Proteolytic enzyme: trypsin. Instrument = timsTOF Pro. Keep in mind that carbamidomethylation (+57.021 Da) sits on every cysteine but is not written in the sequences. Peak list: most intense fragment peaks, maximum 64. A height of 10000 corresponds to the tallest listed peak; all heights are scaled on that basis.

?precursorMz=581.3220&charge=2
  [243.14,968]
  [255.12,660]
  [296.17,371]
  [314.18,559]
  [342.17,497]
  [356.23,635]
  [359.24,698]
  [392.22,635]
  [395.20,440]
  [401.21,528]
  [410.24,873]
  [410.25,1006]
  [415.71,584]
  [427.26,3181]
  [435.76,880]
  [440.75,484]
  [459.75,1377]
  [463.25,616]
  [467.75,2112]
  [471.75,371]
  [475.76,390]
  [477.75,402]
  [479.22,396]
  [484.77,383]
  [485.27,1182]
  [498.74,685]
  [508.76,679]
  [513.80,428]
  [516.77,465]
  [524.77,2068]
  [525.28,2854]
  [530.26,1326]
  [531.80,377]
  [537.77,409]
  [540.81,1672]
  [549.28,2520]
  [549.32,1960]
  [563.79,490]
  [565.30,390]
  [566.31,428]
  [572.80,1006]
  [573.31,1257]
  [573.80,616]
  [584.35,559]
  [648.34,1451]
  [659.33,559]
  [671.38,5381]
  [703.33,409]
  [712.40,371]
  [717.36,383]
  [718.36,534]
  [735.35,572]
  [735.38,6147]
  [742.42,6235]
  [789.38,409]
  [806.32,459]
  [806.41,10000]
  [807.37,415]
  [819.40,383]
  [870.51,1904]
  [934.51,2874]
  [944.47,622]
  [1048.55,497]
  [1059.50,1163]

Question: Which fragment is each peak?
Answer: y4 = 549.28, y5 +V = 648.34, y6 +S = 735.38, y7 +A = 806.41, y8 +K = 934.51, y8^2 = 467.75, y9 +N = 1048.55, y9^2 = 524.77, b3 +LNK = 356.23, b4 +A = 427.26, y5-CH4SO = 584.35, y6-CH4SO = 671.38, y6-H2O = 717.36, y6-NH3 = 718.36, y7-CH4SO = 742.42, y7-NH3 = 789.38, y7-NH3^2 = 395.20, y8-CH4SO = 870.51, y8-CH4SO^2 = 435.76, b4-NH3 = 410.24, prec-CH4SO^2 = 549.32, prec-NH3^2 = 572.80, int NK = 243.14, int NKA = 314.18, prec-NH3^2 isotope = 573.31

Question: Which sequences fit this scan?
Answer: LNKASVNM[+15.9949]LR
P(correct): 99%